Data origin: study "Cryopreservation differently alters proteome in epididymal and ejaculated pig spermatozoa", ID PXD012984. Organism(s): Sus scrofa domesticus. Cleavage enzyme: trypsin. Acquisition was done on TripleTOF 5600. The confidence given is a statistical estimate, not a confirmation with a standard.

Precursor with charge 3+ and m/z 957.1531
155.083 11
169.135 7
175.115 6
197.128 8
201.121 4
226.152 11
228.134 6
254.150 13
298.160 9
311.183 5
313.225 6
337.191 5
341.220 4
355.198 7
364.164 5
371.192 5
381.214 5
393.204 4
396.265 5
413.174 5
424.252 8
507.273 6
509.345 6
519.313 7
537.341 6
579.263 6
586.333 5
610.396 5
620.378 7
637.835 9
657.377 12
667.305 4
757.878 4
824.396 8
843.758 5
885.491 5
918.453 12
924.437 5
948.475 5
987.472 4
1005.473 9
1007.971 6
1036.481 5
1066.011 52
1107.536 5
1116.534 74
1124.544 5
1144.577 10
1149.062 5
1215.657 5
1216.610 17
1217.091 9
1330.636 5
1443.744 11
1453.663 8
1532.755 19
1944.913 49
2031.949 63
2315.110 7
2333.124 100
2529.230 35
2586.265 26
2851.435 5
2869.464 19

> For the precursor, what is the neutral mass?
2868.437 Da [(m/z − 1.00728) × 3].

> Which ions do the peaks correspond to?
[(918.45, "y8"), (1005.47, "y9"), (637.84, "y11++"), (1532.76, "y13"), (824.40, "y14++"), (924.44, "y16++"), (1944.91, "y17"), (2031.95, "y18"), (1066.01, "y19++"), (1116.53, "y20++"), (2333.12, "y21"), (2529.23, "y23"), (2586.27, "y24"), (341.22, "b4"), (537.34, "b6"), (987.47, "y9-H2O"), (757.88, "y13-H2O++"), (1007.97, "y18-NH3++"), (1107.54, "y20-H2O++"), (2315.11, "y21-H2O"), (620.38, "b7-H2O"), (313.23, "a4"), (509.35, "a6"), (155.08, "int GP"), (169.14, "int PV-CO"), (197.13, "int PV"), (201.12, "int VT"), (228.13, "int GIG"), (254.15, "int GPV"), (355.20, "int GPVT")]

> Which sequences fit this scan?
- LGIGPVTTVSPAEDEELRSPIESTSER | very high